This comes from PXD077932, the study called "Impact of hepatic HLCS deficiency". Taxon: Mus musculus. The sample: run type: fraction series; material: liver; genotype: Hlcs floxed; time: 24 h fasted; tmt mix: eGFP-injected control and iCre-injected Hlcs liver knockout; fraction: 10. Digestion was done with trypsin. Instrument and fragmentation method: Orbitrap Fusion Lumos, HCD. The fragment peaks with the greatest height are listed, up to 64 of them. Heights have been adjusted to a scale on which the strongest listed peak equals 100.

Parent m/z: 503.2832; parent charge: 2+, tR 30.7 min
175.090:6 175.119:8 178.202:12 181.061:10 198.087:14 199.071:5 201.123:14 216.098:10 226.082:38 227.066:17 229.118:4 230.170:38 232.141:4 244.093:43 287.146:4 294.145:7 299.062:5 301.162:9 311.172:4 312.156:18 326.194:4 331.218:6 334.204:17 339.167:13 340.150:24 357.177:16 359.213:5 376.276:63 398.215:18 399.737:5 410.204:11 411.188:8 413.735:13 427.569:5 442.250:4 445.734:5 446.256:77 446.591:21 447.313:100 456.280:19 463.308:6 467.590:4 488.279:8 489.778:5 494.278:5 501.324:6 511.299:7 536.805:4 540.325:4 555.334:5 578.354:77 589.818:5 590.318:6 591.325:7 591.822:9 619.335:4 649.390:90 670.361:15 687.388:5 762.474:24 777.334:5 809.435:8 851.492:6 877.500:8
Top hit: QDIAMAK[TMT6plex] - 0.99
Elemental formula: C40[13C]4H77N10[15N]O13S; Monoisotopic mass: 1004.5528 Da; Error: -0.9 ppm; Explained intensity: 59%; Protein match: Signal recognition particle receptor subunit beta (Srprb, P47758)
Assigned peaks: 201.123 internal-DI-CO | 216.098 a2 | 226.082 b2-H2O | 227.066 b2-NH3 | 229.118 internal-DI | 230.170 intact tag | 244.093 b2 | 339.167 b3-H2O | 340.150 b3-NH3 | 357.177 b3 | 376.276 y1 | 410.204 b4-H2O | 411.188 b4-NH3 | 447.313 y2 | 494.278 precursor-H2O(2+) | 578.354 y3 | 649.390 y4 | 762.474 y5 | 877.500 y6